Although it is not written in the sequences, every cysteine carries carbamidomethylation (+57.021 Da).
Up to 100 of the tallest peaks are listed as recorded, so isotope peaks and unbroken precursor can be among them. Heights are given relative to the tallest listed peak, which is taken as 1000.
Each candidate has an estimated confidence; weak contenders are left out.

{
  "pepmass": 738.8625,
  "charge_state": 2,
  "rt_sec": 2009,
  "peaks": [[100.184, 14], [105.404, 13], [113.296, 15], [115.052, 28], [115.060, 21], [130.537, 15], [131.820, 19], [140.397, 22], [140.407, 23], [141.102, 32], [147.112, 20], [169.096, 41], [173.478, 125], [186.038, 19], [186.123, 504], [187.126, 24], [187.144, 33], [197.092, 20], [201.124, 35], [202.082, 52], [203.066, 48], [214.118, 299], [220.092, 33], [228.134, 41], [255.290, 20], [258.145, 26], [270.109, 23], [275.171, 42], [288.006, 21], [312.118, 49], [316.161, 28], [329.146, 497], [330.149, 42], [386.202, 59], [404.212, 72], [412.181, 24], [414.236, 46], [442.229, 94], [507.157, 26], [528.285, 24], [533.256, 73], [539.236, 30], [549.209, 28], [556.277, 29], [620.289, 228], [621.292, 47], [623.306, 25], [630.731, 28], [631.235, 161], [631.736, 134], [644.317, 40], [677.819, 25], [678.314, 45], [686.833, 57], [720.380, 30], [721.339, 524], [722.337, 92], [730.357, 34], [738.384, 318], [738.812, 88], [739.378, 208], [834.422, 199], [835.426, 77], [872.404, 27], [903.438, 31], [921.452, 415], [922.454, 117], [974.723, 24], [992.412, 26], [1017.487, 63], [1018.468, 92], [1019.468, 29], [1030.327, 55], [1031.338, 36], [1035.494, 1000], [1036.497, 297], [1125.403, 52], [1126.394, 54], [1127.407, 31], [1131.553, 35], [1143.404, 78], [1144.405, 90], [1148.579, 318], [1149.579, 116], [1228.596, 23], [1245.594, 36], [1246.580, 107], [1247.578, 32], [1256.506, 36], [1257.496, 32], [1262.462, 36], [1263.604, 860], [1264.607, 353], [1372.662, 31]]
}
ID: NVDINSLTSEEQK (confident)
Formula: C60H101N17O26
Calculated monoisotopic mass: 1475.7104 Da
Precursor error: +0.1 ppm
Cleavages seen: 11 of 12
Protein match: mRNA stability protein (igo1, B6K3W5)
Protein's organism: Schizosaccharomyces japonicus
Precursor neutral mass: 1475.710 Da
Order not shown by the fragments: N1-V2
Annotated peaks:
147.11	y1
186.12	a2
187.13	a2 13C
197.09	b2-17
201.12	int SL
202.08	int NS
214.12	b2
228.13	int IN
258.15	y2-17
275.17	y2
312.12	b3-17
329.15	b3
330.15	b3 13C
386.20	y3-18
404.21	y3
414.24	a4
442.23	b4
533.26	y4
556.28	b5
620.29	y5
621.29	y5 13C
623.31	y11-18(2+)
721.34	y6
722.34	y6 13C
834.42	y7
835.43	y7 13C
903.44	y8-18
921.45	y8
922.45	y8 13C
1017.49	y9-18
1018.47	y9-17
1019.47	y9-17 13C
1035.49	y9
1036.50	y9 13C
1131.55	y10-17
1148.58	y10
1149.58	y10 13C
1245.59	y11-18
1246.58	y11-17
1247.58	y11-17 13C
1263.60	y11
1264.61	y11 13C

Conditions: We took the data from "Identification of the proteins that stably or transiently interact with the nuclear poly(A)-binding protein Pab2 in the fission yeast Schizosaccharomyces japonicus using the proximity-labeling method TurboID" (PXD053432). Sample origin: Schizosaccharomyces japonicus. Conditions of this sample: material: vegetative cells; genotype: Pab2-TurboID fusion; treatment: bait: Pab2-TurboID proximity labeling; extract: streptavidin enrichment of biotinylated proteins. The protein sample was treated with trypsin for digestion. MS instrument: Orbitrap Fusion | fragmentation: HCD.